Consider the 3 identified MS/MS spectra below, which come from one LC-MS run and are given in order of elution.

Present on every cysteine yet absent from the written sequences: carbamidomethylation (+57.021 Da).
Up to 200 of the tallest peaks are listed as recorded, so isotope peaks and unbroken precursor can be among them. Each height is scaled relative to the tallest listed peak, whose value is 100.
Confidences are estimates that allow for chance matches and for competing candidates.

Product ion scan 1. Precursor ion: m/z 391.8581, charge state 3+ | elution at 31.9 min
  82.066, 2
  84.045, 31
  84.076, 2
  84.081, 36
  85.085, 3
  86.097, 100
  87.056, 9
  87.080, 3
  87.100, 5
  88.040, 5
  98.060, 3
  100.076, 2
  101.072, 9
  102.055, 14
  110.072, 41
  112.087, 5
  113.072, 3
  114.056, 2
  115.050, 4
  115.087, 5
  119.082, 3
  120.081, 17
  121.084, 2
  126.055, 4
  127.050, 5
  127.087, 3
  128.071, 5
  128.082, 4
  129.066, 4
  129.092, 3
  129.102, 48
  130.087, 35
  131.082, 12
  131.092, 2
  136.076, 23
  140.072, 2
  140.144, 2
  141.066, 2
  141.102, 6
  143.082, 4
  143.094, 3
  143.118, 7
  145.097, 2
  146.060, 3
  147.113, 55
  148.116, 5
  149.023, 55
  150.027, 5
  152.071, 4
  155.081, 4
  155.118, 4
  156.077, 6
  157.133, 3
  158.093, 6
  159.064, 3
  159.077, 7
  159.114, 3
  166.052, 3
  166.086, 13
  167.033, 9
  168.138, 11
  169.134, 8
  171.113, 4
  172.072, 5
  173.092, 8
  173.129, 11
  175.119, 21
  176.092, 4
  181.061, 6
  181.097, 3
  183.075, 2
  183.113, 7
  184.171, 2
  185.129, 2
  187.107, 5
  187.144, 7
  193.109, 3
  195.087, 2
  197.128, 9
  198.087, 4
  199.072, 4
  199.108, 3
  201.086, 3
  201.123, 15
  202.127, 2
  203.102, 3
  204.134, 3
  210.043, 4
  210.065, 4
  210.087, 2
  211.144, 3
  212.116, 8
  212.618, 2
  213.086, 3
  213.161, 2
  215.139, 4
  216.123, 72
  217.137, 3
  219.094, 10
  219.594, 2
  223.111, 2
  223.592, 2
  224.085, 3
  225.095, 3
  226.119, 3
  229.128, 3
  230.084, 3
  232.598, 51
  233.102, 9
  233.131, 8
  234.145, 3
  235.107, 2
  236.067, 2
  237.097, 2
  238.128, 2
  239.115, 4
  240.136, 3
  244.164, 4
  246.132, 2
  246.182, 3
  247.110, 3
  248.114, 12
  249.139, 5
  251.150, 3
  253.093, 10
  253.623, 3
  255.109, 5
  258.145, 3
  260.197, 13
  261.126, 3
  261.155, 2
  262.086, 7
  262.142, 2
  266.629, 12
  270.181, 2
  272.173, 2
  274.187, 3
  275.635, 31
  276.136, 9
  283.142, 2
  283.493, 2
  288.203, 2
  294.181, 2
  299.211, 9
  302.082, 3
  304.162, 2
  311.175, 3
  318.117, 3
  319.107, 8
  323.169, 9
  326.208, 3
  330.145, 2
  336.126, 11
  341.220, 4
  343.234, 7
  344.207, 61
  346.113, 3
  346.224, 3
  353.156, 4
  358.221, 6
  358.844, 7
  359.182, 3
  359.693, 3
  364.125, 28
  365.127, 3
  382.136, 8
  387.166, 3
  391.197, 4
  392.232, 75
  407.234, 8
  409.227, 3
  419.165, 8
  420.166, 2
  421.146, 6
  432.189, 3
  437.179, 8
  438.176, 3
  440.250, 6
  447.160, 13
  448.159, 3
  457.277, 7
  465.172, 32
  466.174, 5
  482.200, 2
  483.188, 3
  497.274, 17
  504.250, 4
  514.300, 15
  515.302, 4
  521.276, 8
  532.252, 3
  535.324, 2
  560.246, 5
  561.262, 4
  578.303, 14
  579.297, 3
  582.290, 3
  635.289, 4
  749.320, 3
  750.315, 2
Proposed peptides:
1. EDHTLGNM[Oxidation]LK | 0.99
Interpreted peaks: 84.045 [immonium E-H2O]; 84.081 [immonium K-NH3]; 85.085 [immonium K-NH3 M+1]; 86.097 [immonium L/I]; 87.056 [immonium N]; 87.100 [immonium L/I M+1]; 88.040 [immonium D]; 102.055 [a1+]; 110.072 [immonium H]; 129.102 [y1-H2O+]; 130.087 [y1-NH3+]; 147.113 [y1+]; 148.116 [y1+ M+1]; 260.197 [y2+]; 319.107 [int GNM[Oxidation]]; 343.234 [y3-CH4SO+]; 364.125 [b3-H2O+]; 365.127 [b3-H2O+ M+1]; 382.136 [b3+]; 407.234 [y3+]; 432.189 [int LGNM[Oxidation]]; 457.277 [y4-CH4SO+]; 465.172 [b4-H2O+]; 466.174 [b4-H2O+ M+1]; 483.188 [b4+]; 504.250 [y4-NH3+]; 514.300 [y5-CH4SO+]; 515.302 [y5-CH4SO+ M+1]; 521.276 [y4+]; 578.303 [y5+]; 749.320 [b7-H2O+]

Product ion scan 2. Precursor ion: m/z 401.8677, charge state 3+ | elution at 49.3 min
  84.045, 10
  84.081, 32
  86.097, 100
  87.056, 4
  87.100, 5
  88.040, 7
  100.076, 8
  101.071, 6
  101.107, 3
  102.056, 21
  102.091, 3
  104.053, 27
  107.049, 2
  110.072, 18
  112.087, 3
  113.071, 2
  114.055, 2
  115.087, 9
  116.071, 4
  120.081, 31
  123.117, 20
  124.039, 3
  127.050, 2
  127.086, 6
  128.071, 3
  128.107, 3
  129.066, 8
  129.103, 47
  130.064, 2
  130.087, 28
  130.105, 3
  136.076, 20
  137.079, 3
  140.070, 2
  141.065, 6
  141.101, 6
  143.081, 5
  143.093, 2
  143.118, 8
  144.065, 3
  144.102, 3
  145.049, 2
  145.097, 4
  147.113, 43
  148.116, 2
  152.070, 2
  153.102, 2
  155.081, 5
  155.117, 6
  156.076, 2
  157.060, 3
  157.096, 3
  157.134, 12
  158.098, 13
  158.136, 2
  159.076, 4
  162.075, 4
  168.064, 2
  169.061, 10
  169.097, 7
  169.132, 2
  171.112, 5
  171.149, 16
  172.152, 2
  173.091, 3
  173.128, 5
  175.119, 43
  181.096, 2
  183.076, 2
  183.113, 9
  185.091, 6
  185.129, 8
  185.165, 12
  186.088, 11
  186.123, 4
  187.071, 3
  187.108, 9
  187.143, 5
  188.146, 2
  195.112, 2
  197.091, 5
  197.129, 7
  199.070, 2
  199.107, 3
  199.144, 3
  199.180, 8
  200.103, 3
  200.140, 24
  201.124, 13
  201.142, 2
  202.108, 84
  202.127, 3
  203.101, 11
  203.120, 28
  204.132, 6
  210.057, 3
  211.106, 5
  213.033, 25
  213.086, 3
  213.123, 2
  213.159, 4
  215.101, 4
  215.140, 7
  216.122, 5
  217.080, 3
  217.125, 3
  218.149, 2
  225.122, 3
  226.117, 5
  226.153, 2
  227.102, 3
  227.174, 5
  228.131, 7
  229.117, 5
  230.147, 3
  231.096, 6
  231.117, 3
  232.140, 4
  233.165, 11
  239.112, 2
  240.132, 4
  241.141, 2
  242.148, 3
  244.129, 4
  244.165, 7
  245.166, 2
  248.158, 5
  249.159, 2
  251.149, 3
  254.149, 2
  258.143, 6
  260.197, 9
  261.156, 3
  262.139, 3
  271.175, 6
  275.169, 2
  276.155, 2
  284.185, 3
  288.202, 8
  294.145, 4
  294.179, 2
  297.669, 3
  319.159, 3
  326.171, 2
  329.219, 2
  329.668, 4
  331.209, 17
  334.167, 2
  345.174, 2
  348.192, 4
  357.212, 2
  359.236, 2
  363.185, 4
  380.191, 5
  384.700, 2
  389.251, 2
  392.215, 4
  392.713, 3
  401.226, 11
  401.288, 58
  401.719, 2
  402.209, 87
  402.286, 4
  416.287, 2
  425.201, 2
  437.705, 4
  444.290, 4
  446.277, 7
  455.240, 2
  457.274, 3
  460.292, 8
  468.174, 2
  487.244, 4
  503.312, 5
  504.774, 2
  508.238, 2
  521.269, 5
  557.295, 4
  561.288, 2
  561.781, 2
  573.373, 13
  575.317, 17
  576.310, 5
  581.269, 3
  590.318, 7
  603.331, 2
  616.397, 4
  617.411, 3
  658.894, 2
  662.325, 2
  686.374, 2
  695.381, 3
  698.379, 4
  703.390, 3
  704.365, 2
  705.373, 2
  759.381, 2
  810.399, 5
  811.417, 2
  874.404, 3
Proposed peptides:
1. MVVDTHNLM[Oxidation]K | 0.99
Interpreted peaks: 84.081 [immonium K-NH3]; 86.097 [immonium L/I]; 87.056 [immonium N]; 87.100 [immonium L/I M+1]; 88.040 [immonium D]; 101.107 [immonium K]; 104.053 [immonium M]; 110.072 [immonium H]; 129.103 [y1-H2O+]; 130.087 [y1-NH3+]; 130.105 [y1-H2O+ M+1]; 147.113 [y1+]; 148.116 [y1+ M+1]; 203.120 [a2+]; 230.147 [y2-CH4SO+]; 231.117 [b2+]; 294.145 [y2+]; 297.669 [y5-CH4SO++]; 329.668 [y5++]; 348.192 [y6-CH4SO++]; 380.191 [y6++]; 437.705 [y7++]; 455.240 [y8-CH4SO++]; 457.274 [y4-CH4SO+]; 487.244 [y8++]; 521.269 [y4+]; 695.381 [y6-CH4SO+]; 759.381 [y6+]; 874.404 [y7+]

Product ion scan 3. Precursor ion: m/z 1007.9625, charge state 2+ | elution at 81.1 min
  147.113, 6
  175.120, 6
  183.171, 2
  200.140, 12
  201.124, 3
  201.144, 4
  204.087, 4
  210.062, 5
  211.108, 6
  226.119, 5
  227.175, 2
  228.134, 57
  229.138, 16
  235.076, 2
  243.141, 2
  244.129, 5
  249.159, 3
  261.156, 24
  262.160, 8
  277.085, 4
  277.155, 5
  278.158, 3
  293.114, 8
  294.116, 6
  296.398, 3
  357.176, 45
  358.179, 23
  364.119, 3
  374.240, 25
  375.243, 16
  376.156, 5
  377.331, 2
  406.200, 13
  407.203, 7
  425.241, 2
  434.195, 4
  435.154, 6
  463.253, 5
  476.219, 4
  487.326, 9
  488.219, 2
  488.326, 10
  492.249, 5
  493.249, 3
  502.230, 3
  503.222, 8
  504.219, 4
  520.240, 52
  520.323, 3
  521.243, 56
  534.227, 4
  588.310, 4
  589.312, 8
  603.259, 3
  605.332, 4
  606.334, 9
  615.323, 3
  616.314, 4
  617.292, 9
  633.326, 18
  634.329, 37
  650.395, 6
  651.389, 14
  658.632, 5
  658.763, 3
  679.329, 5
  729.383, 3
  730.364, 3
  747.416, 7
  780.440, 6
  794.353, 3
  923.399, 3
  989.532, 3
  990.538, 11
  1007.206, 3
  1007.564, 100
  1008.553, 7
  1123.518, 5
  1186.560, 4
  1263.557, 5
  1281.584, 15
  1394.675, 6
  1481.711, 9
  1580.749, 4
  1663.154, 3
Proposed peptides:
1. ASM[Oxidation]EVSIGTSIEDSETSQK | 0.90
Interpreted peaks: 147.113 [y1+]; 435.154 [b4+]; 463.253 [y4+]; 534.227 [b5+]; 679.329 [y6+]; 794.353 [y7+]; 923.399 [y8+]; 1123.518 [y10+]; 1263.557 [y12-H2O+]; 1281.584 [y12+]; 1394.675 [y13+]; 1481.711 [y14+]; 1580.749 [y15+]

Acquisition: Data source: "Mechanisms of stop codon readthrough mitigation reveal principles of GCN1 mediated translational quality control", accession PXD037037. Species in the dataset: Caenorhabditis elegans and Homo sapiens. Peptides were produced with trypsin as the protease. Tandem mass spectra were obtained on Q Exactive HF by means of HCD fragmentation.